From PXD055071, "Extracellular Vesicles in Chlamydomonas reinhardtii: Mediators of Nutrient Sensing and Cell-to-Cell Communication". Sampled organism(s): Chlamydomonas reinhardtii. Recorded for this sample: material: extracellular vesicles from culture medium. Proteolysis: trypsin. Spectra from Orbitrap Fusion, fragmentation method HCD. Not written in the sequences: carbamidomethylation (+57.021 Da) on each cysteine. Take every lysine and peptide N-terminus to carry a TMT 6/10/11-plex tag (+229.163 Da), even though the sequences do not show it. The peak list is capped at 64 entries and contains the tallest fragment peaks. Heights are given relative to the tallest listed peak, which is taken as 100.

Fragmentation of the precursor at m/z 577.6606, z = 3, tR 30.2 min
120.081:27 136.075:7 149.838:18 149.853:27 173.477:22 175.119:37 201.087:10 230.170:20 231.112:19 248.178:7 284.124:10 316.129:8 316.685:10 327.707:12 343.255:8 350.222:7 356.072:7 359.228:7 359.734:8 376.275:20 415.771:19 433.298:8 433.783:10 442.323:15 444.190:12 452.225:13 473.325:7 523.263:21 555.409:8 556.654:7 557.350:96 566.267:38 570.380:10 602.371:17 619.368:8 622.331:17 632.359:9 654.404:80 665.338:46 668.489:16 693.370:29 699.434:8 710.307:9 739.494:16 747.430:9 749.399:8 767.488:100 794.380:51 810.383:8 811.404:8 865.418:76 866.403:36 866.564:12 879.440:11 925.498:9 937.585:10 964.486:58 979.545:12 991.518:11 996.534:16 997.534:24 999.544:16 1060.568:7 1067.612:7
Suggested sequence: VLDPIVAEVNGGYR
Reliability: almost certain, 99%
Formula: C75[13C]4H128N19[15N]O23; Precursor mass error: +2.0 ppm; Share of listed intensity explained: 53%; Bond coverage: 10 of 13; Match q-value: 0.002; From protein: Amine oxidase (CHLRE_13g572750v5, A0A2K3CZT6); Protein's organism: Chlamydomonas reinhardtii; Order not fixed by the main ion series: V1-L2, G11-Y13
Fragment matches: 136.075 immonium Y, 175.119 y1, 201.087 internal-AE, 230.170 intact tag, 442.323 b2, 452.225 y4, 557.350 b3, 566.267 y5, 654.404 b4, 665.338 y6, 739.494 a5, 767.488 b5, 794.380 y7, 865.418 y8, 866.564 b6, 937.585 b7, 964.486 y9